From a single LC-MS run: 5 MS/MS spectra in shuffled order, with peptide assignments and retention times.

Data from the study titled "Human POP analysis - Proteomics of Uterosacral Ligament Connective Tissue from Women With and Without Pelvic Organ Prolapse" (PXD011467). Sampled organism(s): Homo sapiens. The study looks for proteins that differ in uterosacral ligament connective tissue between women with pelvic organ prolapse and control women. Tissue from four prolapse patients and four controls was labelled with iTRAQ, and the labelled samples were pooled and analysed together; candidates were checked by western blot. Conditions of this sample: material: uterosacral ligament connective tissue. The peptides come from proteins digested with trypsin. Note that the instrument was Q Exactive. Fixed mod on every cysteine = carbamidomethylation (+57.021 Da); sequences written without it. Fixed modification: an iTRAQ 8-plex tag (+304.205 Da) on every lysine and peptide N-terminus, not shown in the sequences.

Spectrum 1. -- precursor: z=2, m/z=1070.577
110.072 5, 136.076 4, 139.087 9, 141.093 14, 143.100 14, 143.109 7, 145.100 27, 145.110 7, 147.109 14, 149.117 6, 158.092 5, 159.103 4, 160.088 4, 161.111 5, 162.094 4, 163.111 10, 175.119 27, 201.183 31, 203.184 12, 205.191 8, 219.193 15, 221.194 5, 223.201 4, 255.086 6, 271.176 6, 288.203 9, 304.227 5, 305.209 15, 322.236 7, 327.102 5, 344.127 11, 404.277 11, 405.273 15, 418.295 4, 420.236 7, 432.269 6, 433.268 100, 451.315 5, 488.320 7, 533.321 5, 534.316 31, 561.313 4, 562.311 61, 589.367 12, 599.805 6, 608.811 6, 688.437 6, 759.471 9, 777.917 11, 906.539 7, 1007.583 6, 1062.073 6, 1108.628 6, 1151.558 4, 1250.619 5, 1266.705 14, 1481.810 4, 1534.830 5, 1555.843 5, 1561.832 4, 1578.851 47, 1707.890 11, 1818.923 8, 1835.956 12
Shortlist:
- QEPSQGTTTFAVTSILR 0.99
Ions assigned:
175.119: y1
288.203: y2
488.320: y4
589.367: y5
688.437: y6
759.471: y7
906.539: y8
1007.583: y9
1108.628: y10
1266.705: y12
1481.810: y14
1578.851: y15
1707.890: y16
433.268: b1
562.311: b2
158.092: y1-NH3
271.176: y2-NH3
1561.832: y15-NH3
1835.956: b15-NH3
405.273: a1
534.316: a2
1062.073: prec-NH3++
Recorded at 56.3 min

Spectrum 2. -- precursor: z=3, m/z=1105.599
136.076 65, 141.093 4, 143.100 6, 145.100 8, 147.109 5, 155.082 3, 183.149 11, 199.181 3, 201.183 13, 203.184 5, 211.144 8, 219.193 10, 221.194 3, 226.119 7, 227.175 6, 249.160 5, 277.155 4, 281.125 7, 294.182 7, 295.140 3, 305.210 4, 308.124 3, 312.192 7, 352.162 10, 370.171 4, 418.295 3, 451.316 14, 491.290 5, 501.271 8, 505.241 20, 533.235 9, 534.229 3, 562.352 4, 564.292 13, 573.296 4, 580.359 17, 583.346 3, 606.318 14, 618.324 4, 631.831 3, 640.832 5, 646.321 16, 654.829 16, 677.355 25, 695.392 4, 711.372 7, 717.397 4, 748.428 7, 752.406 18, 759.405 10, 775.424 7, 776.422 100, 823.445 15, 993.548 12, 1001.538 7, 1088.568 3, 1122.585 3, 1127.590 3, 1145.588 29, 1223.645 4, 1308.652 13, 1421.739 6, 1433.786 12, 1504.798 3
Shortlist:
- WDAVPGASGYLILYAPLTEGLAGDEK 0.99
Ions assigned:
451.316: y1
580.359: y2
695.392: y3
752.406: y4
823.445: y5
993.548: y7
1122.585: y8
1223.645: y9
1433.786: y11
717.397: y11++
1504.798: y12
491.290: b1
606.318: b2
677.355: b3
776.422: b4
1001.538: b7
1088.568: b8
1145.588: b9
1308.652: b10
1421.739: b11
562.352: y2-H2O
1127.590: b9-H2O
748.428: a4
155.082: PG internal
183.149: PL-CO internal
199.181: LI-CO internal
211.144: PL internal
226.119: PGA internal
227.175: LI internal
249.160: YL-CO internal
277.155: YL internal
294.182: PLT-H2O internal
308.124: SGY internal
312.192: PLT internal
370.171: PGASG internal
533.235: PGASGY internal
136.076: imm. Y
305.210: cleaved tag
Recorded at 90.6 min

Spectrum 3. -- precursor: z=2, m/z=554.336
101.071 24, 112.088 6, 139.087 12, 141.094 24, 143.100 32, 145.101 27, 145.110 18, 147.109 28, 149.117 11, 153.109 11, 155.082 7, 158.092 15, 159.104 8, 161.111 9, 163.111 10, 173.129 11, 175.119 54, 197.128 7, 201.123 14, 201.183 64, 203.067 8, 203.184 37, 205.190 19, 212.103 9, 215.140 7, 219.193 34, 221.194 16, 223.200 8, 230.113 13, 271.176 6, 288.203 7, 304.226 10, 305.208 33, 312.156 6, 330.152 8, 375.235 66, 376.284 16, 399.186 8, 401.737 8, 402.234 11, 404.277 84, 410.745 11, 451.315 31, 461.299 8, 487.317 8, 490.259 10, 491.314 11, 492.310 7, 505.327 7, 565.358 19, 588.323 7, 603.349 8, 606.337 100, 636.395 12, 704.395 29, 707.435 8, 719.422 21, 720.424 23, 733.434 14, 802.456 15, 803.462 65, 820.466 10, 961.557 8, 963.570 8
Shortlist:
- VTLDSLR 0.99
Ions assigned:
175.119: y1
288.203: y2
375.235: y3
490.259: y4
603.349: y5
704.395: y6
404.277: b1
505.327: b2
733.434: b4
820.466: b5
158.092: y1-NH3
271.176: y2-NH3
487.317: b2-H2O
802.456: b5-H2O
376.284: a1
112.088: imm. R-NH3
Recorded at 36.0 min

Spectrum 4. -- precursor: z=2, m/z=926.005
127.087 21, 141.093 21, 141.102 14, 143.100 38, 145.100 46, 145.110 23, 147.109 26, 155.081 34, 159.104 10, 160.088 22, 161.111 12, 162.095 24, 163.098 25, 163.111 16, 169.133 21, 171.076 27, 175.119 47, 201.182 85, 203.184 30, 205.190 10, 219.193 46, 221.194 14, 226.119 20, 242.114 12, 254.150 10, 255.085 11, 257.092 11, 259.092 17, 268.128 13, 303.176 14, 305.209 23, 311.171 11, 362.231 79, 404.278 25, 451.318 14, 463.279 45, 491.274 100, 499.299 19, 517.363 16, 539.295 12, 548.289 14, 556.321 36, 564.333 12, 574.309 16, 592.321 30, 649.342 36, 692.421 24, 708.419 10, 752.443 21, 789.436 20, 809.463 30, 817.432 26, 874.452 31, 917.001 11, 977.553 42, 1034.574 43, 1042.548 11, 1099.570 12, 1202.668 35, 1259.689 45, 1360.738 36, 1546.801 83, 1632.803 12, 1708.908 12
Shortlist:
- GETGPAGPAGPVGPVGAR 0.99
Ions assigned:
175.119: y1
303.176: y3
499.299: y5
556.321: y6
752.443: y8
809.463: y9
977.553: y11
1034.574: y12
1202.668: y14
1259.689: y15
1360.738: y16
362.231: b1
491.274: b2
592.321: b3
649.342: b4
817.432: b6
874.452: b7
1042.548: b9
1099.570: b10
539.295: y6-NH3
574.309: b3-H2O
463.279: a2
564.333: a3
789.436: a6
917.001: prec-H2O++
127.087: GP-CO internal
155.081: GP internal
226.119: GPA internal
254.150: GPV internal
311.171: GPVG internal
Recorded at 33.2 min

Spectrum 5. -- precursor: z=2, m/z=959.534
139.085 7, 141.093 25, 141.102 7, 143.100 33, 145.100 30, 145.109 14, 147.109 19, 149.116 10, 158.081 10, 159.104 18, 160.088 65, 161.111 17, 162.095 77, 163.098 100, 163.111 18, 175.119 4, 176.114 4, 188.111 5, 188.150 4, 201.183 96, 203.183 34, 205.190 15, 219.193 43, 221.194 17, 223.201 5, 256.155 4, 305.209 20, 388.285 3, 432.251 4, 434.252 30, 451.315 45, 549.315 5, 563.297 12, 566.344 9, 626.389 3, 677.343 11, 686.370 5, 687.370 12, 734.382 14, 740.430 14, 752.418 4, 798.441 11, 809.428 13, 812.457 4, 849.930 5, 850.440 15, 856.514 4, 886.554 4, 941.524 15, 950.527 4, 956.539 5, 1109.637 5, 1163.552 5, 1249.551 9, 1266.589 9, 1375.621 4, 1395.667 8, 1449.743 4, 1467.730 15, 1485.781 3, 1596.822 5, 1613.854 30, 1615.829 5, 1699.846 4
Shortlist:
- EENKGGEDK 0.99
Ions assigned:
451.315: y1
566.344: y2
752.418: y4
809.428: y5
434.252: b1
563.297: b2
677.343: b3
1109.637: b4
1467.730: b8
734.382: b8++
549.315: y2-NH3
1449.743: b8-H2O
950.527: prec-H2O++
Recorded at 14.4 min